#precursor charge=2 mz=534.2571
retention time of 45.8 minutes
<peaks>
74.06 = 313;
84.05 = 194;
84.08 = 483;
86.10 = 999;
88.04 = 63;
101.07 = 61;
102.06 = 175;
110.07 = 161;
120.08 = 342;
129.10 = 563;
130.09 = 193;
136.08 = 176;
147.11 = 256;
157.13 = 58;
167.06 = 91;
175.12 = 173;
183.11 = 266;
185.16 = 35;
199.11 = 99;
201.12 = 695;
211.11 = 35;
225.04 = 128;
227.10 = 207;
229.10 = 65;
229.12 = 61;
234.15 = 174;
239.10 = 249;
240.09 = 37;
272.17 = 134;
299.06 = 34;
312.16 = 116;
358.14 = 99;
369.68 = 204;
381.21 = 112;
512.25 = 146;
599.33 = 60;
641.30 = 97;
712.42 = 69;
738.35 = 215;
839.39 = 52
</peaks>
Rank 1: EVTPEMFSK, probability 99%
Modified residues: none
Theoretical neutral mass: 1066.5005 Da
Matched intensity: 59%
Bonds covered: 7 of 8
Measured neutral mass: 1066.500 Da
Order taken from the database: E1-V2
What each peak is: 201.12 = a2, 129.10 = y1-H2O, 84.08 = immonium K-NH3, 120.08 = immonium F, 74.06 = immonium T, 147.11 = y1, 738.35 = y6, 369.68 = y6(2+), 84.05 = immonium E-H2O, 130.09 = y1-NH3, 102.06 = a1, 234.15 = y2, 512.25 = y4, 312.16 = b3-H2O, 381.21 = y3, 358.14 = internal-PEM, 641.30 = y5, 229.12 = b2, 839.39 = y7, 211.11 = b2-H2O

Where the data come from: Organism of origin: Arabidopsis thaliana. Sample conditions: strain: Col-0; material: roots; treatment: naphthyl acetic acid; dose: 5 µM; time: 3 days after treatment (17 days growth); medium: 0.3x Murashige and Skoog, 1% sucrose, liquid; extract: anti-GFP co-immunoprecipitation of crosslinked microsomes. Protease used: trypsin. Instrument = Q Exactive.